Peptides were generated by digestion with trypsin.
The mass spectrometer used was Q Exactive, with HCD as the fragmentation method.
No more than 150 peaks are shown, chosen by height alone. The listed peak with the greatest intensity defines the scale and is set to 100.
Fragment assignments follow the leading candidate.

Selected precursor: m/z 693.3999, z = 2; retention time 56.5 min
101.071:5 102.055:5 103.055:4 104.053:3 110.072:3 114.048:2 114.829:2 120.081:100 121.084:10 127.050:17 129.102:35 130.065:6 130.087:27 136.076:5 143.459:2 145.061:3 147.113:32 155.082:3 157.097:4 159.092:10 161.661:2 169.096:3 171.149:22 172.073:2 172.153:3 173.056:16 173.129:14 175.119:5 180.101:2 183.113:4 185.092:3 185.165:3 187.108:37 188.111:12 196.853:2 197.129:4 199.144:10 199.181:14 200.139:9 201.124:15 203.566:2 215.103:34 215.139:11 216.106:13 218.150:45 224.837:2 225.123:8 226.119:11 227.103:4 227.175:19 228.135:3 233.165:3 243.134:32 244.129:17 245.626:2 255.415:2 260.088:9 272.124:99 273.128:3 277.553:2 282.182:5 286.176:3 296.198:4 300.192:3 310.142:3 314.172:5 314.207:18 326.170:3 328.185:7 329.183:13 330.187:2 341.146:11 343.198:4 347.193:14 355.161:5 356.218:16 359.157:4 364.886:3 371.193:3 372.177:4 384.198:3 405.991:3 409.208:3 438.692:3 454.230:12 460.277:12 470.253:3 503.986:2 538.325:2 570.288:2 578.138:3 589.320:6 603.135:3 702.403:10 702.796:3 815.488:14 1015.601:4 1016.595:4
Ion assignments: y1 147.113 | y2 218.150 | y3 347.193 | y4 460.277 | y5 589.320 | y6 702.403 | y7 815.488 | y9 1015.601 | b2 173.056 | b3 272.124 | b4 371.193 | y1-H2O 129.102 | y1-NH3 130.087 | y2-H2O 200.139 | y2-NH3 201.124 | y3-H2O 329.183 | a2 145.061 | a3 244.129 | a4 343.198 | int VSI-H2O 282.182 | int VVS 286.176 | int SIL-H2O 296.198 | int VSI 300.192 | int DVV 314.172 | int SIL 314.207 | int LLE 356.218 | int ELQ[Deamidated] 372.177 | Imm-E 102.055 | b3 M+1 273.128 | y3-H2O M+1 330.187
Best match: GDVVSILLELQ[Deamidated]AK
Confidence: 99%
Calculated monoisotopic mass: 1384.7813 Da
Error: +2.8 ppm
Explained intensity: 44%
Backbone bonds with an ion: 10 of 12
Order not fixed by the main ion series: G1-D2, S5-I6